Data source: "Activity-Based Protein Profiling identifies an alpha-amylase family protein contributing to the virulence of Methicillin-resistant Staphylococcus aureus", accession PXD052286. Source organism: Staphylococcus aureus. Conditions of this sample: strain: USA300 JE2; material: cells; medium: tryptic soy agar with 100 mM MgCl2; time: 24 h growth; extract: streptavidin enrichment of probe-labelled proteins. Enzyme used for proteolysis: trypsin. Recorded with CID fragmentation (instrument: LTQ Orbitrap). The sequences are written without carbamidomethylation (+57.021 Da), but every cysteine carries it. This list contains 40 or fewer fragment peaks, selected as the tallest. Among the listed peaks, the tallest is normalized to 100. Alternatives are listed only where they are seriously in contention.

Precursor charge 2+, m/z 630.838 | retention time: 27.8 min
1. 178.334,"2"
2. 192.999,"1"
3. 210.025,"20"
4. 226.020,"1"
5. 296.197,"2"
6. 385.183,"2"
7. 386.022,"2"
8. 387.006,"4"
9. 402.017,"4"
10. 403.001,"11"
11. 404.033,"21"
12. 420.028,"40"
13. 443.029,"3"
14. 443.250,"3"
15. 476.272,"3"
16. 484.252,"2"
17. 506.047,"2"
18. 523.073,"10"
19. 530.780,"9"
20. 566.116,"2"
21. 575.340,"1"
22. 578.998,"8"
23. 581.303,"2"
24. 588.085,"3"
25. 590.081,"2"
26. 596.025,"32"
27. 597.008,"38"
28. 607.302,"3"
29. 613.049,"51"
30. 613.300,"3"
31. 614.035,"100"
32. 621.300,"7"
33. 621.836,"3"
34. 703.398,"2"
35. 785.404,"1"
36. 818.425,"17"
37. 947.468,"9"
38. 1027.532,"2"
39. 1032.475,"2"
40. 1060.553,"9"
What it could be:
1. VTLEN(deam)GAVLESK - good
Calculated mass: 1259.6609 Da
Matched intensity: 15%
Observed mass: 1259.661 Da
Order not fixed by the main ion series: G6-A7, L9-E10, S11-K12
Interpreted peaks: 296.197 b3-18 | 443.250 b4 | 476.272 y4 | 530.780 y10^2 | 575.340 y5 | 581.303 y11^2 | 621.836 precursor-18^2 | 703.398 y7 | 785.404 b8 | 818.425 y8 | 947.468 y9 | 1027.532 b10 | 1060.553 y10